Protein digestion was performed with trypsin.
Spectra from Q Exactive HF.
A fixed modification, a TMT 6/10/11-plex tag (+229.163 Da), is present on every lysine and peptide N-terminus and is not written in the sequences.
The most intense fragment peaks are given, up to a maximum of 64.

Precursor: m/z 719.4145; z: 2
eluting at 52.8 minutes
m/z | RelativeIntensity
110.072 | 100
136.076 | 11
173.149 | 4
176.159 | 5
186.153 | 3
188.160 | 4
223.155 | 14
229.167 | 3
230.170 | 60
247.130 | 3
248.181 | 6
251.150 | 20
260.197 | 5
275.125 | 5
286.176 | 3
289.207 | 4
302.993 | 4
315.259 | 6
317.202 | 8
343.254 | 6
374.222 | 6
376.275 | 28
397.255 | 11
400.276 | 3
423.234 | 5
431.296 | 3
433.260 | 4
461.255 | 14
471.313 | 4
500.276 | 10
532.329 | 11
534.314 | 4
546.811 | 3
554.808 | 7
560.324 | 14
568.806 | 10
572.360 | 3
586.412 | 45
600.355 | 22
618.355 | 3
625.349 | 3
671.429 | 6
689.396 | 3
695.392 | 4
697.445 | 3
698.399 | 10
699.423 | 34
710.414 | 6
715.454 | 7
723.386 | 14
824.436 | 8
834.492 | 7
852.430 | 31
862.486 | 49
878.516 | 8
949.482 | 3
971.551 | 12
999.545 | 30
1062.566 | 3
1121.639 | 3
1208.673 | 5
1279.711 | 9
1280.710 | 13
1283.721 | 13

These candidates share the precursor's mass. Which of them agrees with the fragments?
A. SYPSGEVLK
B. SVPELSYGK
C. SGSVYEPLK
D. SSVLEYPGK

Answer: C

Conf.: 99%
Ion assignments:
136.076,Imm-Y
230.170,intact tag
289.207,a1
317.202,b1
374.222,b2
376.275,y1
433.260,a3
461.255,b3
532.329,a4
560.324,b4
586.412,y3
695.392,a5
697.445,y4-18
710.414,prec-18^2
715.454,y4
723.386,b5
824.436,a6
852.430,b6
878.516,y5
949.482,b7
1062.566,b8
1121.639,y8